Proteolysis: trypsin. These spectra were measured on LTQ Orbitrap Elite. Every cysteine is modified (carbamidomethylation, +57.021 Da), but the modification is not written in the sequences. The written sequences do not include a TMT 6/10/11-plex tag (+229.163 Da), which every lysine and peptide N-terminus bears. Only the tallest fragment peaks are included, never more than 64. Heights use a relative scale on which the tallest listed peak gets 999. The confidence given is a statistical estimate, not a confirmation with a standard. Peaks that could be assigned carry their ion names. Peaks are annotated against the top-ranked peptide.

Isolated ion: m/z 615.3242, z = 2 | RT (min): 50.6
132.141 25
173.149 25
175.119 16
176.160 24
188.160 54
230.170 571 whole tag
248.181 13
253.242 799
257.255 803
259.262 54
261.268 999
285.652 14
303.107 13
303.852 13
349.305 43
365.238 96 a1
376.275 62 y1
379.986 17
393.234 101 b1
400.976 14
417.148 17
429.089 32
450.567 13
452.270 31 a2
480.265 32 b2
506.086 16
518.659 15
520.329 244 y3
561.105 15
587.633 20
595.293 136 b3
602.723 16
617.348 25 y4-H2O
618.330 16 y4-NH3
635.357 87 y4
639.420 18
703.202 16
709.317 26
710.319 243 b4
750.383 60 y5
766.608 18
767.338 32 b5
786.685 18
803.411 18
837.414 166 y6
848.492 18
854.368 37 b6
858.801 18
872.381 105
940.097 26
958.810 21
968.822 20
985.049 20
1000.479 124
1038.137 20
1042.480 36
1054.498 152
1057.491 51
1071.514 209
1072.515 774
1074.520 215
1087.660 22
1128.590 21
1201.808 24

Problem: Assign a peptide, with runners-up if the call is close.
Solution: YSDDGSK [secure, 99%]